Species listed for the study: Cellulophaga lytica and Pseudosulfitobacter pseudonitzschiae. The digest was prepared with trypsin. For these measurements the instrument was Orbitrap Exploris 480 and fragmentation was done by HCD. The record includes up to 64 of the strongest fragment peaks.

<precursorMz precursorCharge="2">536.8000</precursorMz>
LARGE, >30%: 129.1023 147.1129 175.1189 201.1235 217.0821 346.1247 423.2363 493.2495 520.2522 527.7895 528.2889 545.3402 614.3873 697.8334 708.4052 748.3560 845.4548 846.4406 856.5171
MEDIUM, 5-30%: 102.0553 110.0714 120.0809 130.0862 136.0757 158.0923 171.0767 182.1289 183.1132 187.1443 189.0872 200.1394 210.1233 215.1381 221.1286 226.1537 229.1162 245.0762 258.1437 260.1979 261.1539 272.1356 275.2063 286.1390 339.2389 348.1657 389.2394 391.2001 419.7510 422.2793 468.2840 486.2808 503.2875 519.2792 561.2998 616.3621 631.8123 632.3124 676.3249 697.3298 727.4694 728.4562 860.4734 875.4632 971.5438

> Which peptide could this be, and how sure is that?
TDELPKIEK (very strong)

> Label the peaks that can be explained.
y1 (147.11), y3 (389.24), y5 (614.39), y6 (727.47), y7 (856.52), y8 (971.54), b2 (217.08), b3 (346.12), y1-18 (129.10), y1-17 (130.09), y2-18 (258.14), y7-18^2 (419.75), a2 (189.09), p-18^2 (527.79), p-17^2 (528.29), internal-LPK (339.24), internal-ELPK (468.28), immonium E (102.06)